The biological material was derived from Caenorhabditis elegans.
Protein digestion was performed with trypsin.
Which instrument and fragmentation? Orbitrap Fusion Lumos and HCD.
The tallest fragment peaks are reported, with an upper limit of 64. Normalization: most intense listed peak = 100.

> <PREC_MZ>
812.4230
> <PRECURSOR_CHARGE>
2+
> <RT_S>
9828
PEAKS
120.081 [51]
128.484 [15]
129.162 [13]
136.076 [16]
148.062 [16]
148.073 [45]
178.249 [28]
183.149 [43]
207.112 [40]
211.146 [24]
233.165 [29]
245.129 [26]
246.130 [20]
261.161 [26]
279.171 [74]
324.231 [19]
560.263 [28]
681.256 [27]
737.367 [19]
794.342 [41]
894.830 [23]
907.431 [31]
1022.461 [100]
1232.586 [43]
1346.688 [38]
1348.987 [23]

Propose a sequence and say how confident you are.
1. NHGEDQILDPLIFI [0.99]

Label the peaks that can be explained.
279.171 -> y2; 681.256 -> b6; 794.342 -> b7; 907.431 -> b8; 1022.461 -> b9; 560.263 -> b10²⁺; 1232.586 -> b11; 261.161 -> y2-H2O; 183.149 -> internal PL-CO; 211.146 -> internal PL; 324.231 -> internal PLI; 120.081 -> Imm-F

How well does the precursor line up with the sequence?
+0.6 ppm, based on a calculated m/z of 812.4225.

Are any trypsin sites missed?
No.

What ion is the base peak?
Identity of m/z 1022.461: b9 - the first 9 residues (NHGEDQILD), charge 1+.

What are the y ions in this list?
y2.